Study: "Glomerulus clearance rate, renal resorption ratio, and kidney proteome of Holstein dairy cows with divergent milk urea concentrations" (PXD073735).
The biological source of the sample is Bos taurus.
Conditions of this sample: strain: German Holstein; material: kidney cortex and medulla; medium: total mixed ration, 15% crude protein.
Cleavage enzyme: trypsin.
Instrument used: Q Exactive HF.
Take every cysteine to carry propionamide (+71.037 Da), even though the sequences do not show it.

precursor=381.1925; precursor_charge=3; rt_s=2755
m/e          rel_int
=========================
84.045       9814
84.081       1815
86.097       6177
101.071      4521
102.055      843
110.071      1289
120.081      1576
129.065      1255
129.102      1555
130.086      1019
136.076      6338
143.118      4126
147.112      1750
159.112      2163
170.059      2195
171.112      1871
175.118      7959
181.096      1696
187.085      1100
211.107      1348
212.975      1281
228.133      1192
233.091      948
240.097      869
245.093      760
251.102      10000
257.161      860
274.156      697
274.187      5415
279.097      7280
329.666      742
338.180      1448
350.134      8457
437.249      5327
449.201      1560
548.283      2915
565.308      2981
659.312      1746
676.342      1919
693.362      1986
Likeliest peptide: DYAVQQYVR
Certainty: near certain, 99%
Not ruled out: none
Chemical formula: C51H76N14O16
Monoisotopic mass: 1140.5564 Da
Intensity explained: 71%
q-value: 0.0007
Species: Bos taurus
Stretches of unproven order: D1-Y2
Assigned peaks:
  175.118 y1 +R
  274.187 y2 +V
  437.249 y3 +Y
  565.308 y4 +Q
  693.362 y5 +Q
  279.097 b2 +DY
  350.134 b3 +A
  449.201 b4 +V
  257.161 y2-NH3
  548.283 y4-NH3
  676.342 y5-NH3
  251.102 a2
  143.118 internal AV-CO
  171.112 internal AV
  228.133 internal VQ
  84.045 immonium Q-NH3
  101.071 immonium Q
  136.076 immonium Y